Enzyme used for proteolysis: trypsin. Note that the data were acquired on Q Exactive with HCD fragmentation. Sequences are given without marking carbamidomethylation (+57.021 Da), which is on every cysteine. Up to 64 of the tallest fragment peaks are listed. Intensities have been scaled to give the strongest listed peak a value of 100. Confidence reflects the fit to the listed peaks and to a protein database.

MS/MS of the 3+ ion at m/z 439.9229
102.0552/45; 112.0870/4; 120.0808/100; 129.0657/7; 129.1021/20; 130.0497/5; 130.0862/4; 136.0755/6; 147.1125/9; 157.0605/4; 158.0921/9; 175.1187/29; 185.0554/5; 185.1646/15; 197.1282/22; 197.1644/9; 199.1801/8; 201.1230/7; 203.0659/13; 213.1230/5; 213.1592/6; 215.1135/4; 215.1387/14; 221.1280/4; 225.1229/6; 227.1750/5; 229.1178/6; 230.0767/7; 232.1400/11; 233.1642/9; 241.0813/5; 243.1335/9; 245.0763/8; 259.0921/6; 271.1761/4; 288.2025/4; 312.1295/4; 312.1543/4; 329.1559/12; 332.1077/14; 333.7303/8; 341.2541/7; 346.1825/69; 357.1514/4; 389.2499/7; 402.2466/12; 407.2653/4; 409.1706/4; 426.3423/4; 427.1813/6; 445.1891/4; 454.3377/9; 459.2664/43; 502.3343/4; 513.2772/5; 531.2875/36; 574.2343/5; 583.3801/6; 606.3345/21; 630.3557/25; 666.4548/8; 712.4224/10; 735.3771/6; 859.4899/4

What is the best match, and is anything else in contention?
KVLIEEFINGR 99%

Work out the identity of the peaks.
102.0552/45 E immonium; 112.0870/4 R-NH3 immonium; 120.0808/100 F immonium; 129.0657/7 ?; 129.1021/20 ?; 130.0497/5 ?; 130.0862/4 ?; 136.0755/6 ?; 147.1125/9 ?; 157.0605/4 ?; 158.0921/9 y1-NH3; 175.1187/29 y1; 185.0554/5 ?; 185.1646/15 VL-CO internal; 197.1282/22 ?; 197.1644/9 ?; 199.1801/8 LI-CO internal; 201.1230/7 ?; 203.0659/13 ?; 213.1230/5 ?; 213.1592/6 VL internal; 215.1135/4 y2-NH3; 215.1387/14 ?; 221.1280/4 ?; 225.1229/6 ?; 227.1750/5 LI internal; 229.1178/6 ?; 230.0767/7 ?; 232.1400/11 y2; 233.1642/9 ?; 241.0813/5 EE-H2O internal; 243.1335/9 ?; 245.0763/8 ?; 259.0921/6 EE internal; 271.1761/4 ?; 288.2025/4 ?; 312.1295/4 ?; 312.1543/4 ?; 329.1559/12 y3-NH3; 332.1077/14 ?; 333.7303/8 ?; 341.2541/7 b3; 346.1825/69 y3; 357.1514/4 ?; 389.2499/7 ?; 402.2466/12 ?; 407.2653/4 ?; 409.1706/4 ?; 426.3423/4 a4; 427.1813/6 ?; 445.1891/4 ?; 454.3377/9 b4; 459.2664/43 y4; 502.3343/4 ?; 513.2772/5 ?; 531.2875/36 ?; 574.2343/5 ?; 583.3801/6 b5; 606.3345/21 y5; 630.3557/25 ?; 666.4548/8 ?; 712.4224/10 b6; 735.3771/6 y6; 859.4899/4 b7
Further peaks fit a co-eluting peptide: EISDEIVENIR (3+, m/z 439.56): 243.13 is b2, 288.20 is y2, 402.25 is y3, 445.19 is b4, 531.29 is y4, 574.23 is b5, 630.36 is y5